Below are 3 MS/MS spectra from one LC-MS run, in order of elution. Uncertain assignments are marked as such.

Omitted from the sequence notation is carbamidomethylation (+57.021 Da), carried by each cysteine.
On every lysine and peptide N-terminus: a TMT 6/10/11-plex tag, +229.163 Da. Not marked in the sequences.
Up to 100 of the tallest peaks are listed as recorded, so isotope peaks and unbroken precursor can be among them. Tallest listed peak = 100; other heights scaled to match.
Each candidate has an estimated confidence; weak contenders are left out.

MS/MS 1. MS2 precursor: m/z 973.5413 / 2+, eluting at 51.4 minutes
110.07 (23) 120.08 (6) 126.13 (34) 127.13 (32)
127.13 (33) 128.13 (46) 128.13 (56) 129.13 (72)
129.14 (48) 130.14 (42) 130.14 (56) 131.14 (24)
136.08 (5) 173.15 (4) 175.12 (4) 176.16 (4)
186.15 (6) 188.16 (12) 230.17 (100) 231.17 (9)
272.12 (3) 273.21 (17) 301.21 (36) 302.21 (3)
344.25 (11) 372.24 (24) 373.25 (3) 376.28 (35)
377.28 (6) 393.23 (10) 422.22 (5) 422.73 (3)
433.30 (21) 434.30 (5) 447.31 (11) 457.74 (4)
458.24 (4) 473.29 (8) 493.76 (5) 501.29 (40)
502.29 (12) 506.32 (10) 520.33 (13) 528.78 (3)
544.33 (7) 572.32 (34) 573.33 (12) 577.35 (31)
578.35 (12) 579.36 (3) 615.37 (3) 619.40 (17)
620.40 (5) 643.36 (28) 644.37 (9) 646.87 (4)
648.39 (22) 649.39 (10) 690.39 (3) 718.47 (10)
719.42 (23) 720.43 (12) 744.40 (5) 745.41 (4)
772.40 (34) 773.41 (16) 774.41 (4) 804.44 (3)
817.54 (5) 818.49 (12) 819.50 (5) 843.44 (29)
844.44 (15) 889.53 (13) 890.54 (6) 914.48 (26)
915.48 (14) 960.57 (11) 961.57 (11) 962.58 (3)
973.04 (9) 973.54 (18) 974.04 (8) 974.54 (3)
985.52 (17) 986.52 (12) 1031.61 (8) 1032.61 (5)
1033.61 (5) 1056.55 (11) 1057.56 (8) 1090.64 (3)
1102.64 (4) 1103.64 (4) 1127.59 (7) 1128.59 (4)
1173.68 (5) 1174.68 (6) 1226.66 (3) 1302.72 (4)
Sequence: AAEAAEAAAAAVAAGSGK at M+1 - 99%
Matched intensity: 89% | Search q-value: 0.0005 | Neutral mass: 1945.068 Da (M+1 peak)
Ions assigned:
* 126.13 = reporter
* 127.13 = reporter
* 127.13 = reporter
* 128.13 = reporter
* 128.13 = reporter
* 129.13 = reporter
* 129.14 = reporter
* 130.14 = reporter
* 130.14 = reporter
* 131.14 = reporter
* 230.17 = whole tag
* 231.17 = whole tag isotope
* 272.12 = internal AEA
* 273.21 = a1
* 301.21 = b1
* 302.21 = b1 isotope
* 344.25 = a2
* 372.24 = b2
* 373.25 = b2 isotope
* 376.28 = y1
* 377.28 = y1 isotope
* 433.30 = y2
* 434.30 = y2 isotope
* 473.29 = a3
* 501.29 = b3
* 502.29 = b3 isotope
* 520.33 = y3
* 544.33 = a4
* 572.32 = b4
* 573.33 = b4 isotope
* 577.35 = y4
* 578.35 = y4 isotope
* 579.36 = y4 2nd isotope
* 615.37 = a5
* 643.36 = b5
* 644.37 = b5 isotope
* 648.39 = y5
* 649.39 = y5 isotope
* 719.42 = y6
* 720.43 = y6 isotope
* 744.40 = a6
* 745.41 = a6 isotope
* 772.40 = b6
* 773.41 = b6 isotope
* 774.41 = b6 2nd isotope
* 818.49 = y7
* 819.50 = y7 isotope
* 843.44 = b7
* 844.44 = b7 isotope
* 889.53 = y8
* 890.54 = y8 isotope
* 914.48 = b8
* 915.48 = b8 isotope
* 960.57 = y9
* 961.57 = y9 isotope
* 962.58 = y9 2nd isotope
* 973.04 = precursor 2+
* 973.54 = precursor 2+ isotope
* 974.04 = precursor 2+ 2nd isotope
* 974.54 = precursor 2+ 3rd isotope
* 985.52 = b9
* 986.52 = b9 isotope
* 1031.61 = y10
* 1032.61 = y10 isotope
* 1033.61 = y10 2nd isotope
* 1056.55 = b10
* 1057.56 = b10 isotope
* 1102.64 = y11
* 1103.64 = y11 isotope
* 1127.59 = b11
* 1128.59 = b11 isotope
* 1173.68 = y12
* 1174.68 = y12 isotope
* 1226.66 = b12
* 1302.72 = y13

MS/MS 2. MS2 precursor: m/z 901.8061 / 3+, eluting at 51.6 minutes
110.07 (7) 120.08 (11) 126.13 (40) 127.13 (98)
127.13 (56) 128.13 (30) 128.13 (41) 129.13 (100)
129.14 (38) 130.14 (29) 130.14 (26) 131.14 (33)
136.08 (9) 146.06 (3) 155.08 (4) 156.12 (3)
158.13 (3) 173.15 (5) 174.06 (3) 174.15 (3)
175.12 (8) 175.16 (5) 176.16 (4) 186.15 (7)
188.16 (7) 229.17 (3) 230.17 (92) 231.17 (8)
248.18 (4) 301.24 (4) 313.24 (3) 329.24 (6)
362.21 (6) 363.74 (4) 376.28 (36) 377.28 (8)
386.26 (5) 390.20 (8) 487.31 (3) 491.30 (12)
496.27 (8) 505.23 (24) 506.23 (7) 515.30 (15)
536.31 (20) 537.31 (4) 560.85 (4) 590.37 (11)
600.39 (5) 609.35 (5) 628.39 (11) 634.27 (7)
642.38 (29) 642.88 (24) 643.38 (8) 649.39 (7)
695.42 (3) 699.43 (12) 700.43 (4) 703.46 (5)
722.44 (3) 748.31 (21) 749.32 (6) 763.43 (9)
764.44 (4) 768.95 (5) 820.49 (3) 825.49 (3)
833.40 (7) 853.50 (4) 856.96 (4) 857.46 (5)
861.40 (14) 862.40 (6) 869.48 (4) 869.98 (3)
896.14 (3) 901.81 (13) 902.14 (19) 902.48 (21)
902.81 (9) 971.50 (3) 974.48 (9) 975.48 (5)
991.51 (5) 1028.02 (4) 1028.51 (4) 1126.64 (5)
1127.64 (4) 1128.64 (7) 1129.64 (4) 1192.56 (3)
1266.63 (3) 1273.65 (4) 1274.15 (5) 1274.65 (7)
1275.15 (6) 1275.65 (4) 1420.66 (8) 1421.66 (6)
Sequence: CDENILW[Dioxidation]LDYKNICK - 90%
Matched intensity: 78% | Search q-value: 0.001 | Neutral mass: 2702.396 Da
Ions assigned:
* 126.13 = reporter
* 127.13 = reporter
* 127.13 = reporter
* 128.13 = reporter
* 128.13 = reporter
* 129.13 = reporter
* 129.14 = reporter
* 130.14 = reporter
* 130.14 = reporter
* 131.14 = reporter
* 136.08 = imm(Y)
* 230.17 = whole tag
* 231.17 = whole tag isotope
* 362.21 = a1
* 376.28 = y1
* 377.28 = y1 isotope
* 390.20 = b1
* 505.23 = b2
* 506.23 = b2 isotope
* 536.31 = y2
* 537.31 = y2 isotope
* 560.85 = y5 2+
* 634.27 = b3
* 642.38 = y6 2+
* 642.88 = y6 2+ isotope
* 643.38 = y6 2+ 2nd isotope
* 649.39 = y3
* 748.31 = b4
* 749.32 = b4 isotope
* 763.43 = y4
* 764.44 = y4 isotope
* 833.40 = a5
* 856.96 = y9-NH3 2+
* 857.46 = y9-NH3 2+ isotope
* 861.40 = b5
* 862.40 = b5 isotope
* 901.81 = precursor 3+
* 902.14 = precursor 3+ isotope
* 902.48 = precursor 3+ 2nd isotope
* 902.81 = precursor 3+ 3rd isotope
* 974.48 = b6
* 975.48 = b6 isotope
* 1028.02 = b12 2+
* 1028.51 = b12 2+ isotope
* 1192.56 = b7
* 1420.66 = b9
* 1421.66 = b9 isotope

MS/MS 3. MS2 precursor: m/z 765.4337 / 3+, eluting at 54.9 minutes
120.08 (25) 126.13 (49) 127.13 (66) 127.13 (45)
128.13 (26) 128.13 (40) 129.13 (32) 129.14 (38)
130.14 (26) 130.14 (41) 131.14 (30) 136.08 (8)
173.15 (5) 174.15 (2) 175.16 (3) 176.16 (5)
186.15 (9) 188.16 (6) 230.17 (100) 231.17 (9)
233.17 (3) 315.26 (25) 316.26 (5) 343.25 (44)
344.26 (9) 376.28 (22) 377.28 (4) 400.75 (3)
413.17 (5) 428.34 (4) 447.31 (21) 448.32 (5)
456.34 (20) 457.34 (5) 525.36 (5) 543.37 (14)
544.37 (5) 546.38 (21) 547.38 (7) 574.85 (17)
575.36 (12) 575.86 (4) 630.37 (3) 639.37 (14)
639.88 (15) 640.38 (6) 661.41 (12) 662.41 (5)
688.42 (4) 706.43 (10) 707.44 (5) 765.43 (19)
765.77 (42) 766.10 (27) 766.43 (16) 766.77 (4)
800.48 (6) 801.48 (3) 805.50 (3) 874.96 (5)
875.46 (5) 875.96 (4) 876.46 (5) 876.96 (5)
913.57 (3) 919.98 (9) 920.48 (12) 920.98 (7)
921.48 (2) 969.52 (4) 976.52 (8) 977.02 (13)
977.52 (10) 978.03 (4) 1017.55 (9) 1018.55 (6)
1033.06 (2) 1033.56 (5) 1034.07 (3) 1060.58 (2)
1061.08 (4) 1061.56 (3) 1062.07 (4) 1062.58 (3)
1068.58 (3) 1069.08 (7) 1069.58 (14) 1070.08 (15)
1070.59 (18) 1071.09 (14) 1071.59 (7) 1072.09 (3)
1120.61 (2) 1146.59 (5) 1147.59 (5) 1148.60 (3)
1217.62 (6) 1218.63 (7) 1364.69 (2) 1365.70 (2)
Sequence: LLSYVD[Dehydrated]DEAFIRDVAK - 45%; or LLSYVDD[Dehydrated]EAFIRDVAK - 45%
Neutral mass: 2293.279 Da
Ions assigned under the best match:
* 120.08 = imm(F)
* 126.13 = reporter
* 127.13 = reporter
* 127.13 = reporter
* 128.13 = reporter
* 128.13 = reporter
* 129.13 = reporter
* 129.14 = reporter
* 130.14 = reporter
* 130.14 = reporter
* 131.14 = reporter
* 136.08 = imm(Y)
* 230.17 = whole tag
* 231.17 = whole tag isotope
* 315.26 = a1
* 316.26 = a1 isotope
* 343.25 = b1
* 344.26 = b1 isotope
* 376.28 = y1
* 377.28 = y1 isotope
* 400.75 = y5-NH3 2+
* 428.34 = a2
* 447.31 = y2
* 448.32 = y2 isotope
* 456.34 = b2
* 457.34 = b2 isotope
* 525.36 = b3-H2O
* 543.37 = b3
* 544.37 = b3 isotope
* 546.38 = y3
* 547.38 = y3 isotope
* 574.85 = y8 2+
* 575.36 = y8 2+ isotope
* 575.86 = y8 2+ 2nd isotope
* 630.37 = y9-H2O 2+
* 639.37 = y9 2+
* 639.88 = y9 2+ isotope
* 640.38 = y9 2+ 2nd isotope
* 661.41 = y4
* 662.41 = y4 isotope
* 688.42 = b4-H2O
* 706.43 = b4
* 707.44 = b4 isotope
* 765.43 = precursor 3+
* 765.77 = precursor 3+ isotope
* 766.10 = precursor 3+ 2nd isotope
* 766.43 = precursor 3+ 3rd isotope
* 800.48 = y5-NH3
* 801.48 = y5-NH3 isotope
* 805.50 = b5
* 874.96 = b13 2+
* 875.46 = b13 2+ isotope
* 875.96 = b13 2+ 2nd isotope
* 876.46 = y13 2+
* 876.96 = y13 2+ isotope
* 913.57 = y6-NH3
* 919.98 = y14 2+
* 920.48 = y14 2+ isotope
* 920.98 = y14 2+ 2nd isotope
* 921.48 = y14 2+ 3rd isotope
* 976.52 = y15 2+
* 977.02 = y15 2+ isotope
* 977.52 = y15 2+ 2nd isotope
* 978.03 = y15 2+ 3rd isotope
* 1017.55 = b7
* 1018.55 = b7 isotope
* 1146.59 = b8
* 1147.59 = b8 isotope
* 1148.60 = b8 2nd isotope
* 1217.62 = b9
* 1218.63 = b9 isotope
* 1364.69 = b10
* 1365.70 = b10 isotope

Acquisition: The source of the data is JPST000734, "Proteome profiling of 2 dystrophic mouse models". The biological material was derived from Mus musculus. The sample: strain: C57BL/6 background; material: tibialis anterior muscle; health: mixed: healthy and Duchenne muscular dystrophy models; multiplexed genotypes: wild type, mdx, mdx52 (3 mice each); fraction: IEF fraction 49. Proteolysis: trypsin. Measured on Q Exactive (HCD).